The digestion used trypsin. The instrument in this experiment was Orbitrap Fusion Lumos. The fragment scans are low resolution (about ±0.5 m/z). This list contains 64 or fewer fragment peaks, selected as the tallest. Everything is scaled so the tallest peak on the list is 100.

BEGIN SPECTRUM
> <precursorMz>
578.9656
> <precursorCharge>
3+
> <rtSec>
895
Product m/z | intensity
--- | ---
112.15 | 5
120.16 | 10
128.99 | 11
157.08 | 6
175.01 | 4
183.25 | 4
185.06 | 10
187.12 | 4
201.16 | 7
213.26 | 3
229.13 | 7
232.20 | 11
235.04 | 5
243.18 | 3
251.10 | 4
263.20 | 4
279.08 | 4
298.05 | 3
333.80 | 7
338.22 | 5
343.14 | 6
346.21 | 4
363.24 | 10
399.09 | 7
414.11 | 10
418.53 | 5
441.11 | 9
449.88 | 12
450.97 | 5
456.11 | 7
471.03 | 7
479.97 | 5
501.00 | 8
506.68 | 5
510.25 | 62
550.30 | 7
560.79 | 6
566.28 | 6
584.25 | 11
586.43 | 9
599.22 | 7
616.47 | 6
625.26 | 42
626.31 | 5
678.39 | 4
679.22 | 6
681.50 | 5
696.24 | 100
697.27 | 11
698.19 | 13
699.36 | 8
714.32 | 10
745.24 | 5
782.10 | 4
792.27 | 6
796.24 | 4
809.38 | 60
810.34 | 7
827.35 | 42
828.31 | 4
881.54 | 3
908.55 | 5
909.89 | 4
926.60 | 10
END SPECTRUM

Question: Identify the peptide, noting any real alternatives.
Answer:
* LDNKINEVLADFMGR, 99%

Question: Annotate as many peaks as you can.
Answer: 120.16 -> immonium F, 157.08 -> y1-18, 175.01 -> y1, 201.16 -> a2, 229.13 -> b2, 232.20 -> y2, 343.14 -> b3, 363.24 -> y3, 414.11 -> b7(2+), 510.25 -> y4, 566.28 -> b5-18, 584.25 -> b5, 625.26 -> y5, 626.31 -> y5 isotope, 696.24 -> y6, 697.27 -> y6 isotope, 698.19 -> b6, 809.38 -> y7, 810.34 -> y7 isotope, 827.35 -> b7, 828.31 -> b7 isotope, 926.60 -> b8

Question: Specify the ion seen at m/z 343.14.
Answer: The peak at m/z 343.14 comes from b3, that is, the first 3 residues (LDN), charge 1+.

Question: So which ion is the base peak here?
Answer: That's y6 at m/z 696.24, in other words the last 6 residues (ADFMGR), charge 1+.

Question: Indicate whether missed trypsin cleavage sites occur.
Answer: The enzyme failed to cut after K4, giving a count of 1.

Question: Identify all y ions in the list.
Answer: y1, y2, y3, y4, y5, y6 and y7.